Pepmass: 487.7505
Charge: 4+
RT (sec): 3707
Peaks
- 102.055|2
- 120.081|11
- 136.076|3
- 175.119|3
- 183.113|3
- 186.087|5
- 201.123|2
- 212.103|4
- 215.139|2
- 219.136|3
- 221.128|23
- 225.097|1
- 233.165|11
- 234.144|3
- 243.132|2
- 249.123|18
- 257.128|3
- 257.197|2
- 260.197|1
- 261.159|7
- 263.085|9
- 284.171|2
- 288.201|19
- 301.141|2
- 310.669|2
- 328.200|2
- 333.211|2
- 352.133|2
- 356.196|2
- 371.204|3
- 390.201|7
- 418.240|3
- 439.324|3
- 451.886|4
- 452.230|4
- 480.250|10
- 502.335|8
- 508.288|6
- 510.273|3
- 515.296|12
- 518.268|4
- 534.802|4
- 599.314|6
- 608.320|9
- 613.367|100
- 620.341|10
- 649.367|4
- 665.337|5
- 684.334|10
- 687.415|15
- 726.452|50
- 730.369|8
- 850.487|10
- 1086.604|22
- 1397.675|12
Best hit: FLEVDEEAERLVFSHK
Match probability: 99%
Modifications: none
Formula: C88H134N22O28
Calculated mass: 1946.9738 Da
Mass error: -0.5 ppm
Bonds covered: 9 of 15
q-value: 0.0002
Taxon: Chlamydomonas reinhardtii
Neutral mass: 1946.973 Da
Order taken from the database: F1-L2, D5-E6, E9-V12, H15-K16
Peak identities: E immonium at 102.055; F immonium at 120.081; a2 at 233.165; b2 at 261.159; y2 at 284.171; y3 at 371.204; b3 at 390.201; y8 2+ at 508.288; y4 at 518.268; y9-H2O 2+ at 534.802; y10-H2O 2+ at 599.314; y10 2+ at 608.320; y12 2+ at 730.369; y9 at 1086.604

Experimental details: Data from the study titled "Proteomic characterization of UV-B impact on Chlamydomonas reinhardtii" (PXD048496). Source species: Chlamydomonas reinhardtii. Sample conditions: material: cells, membrane-enriched pellet; treatment: UV-B; time: 16 h; medium: High Salt Medium. The peptides come from proteins digested with trypsin. Acquired on Q Exactive HF.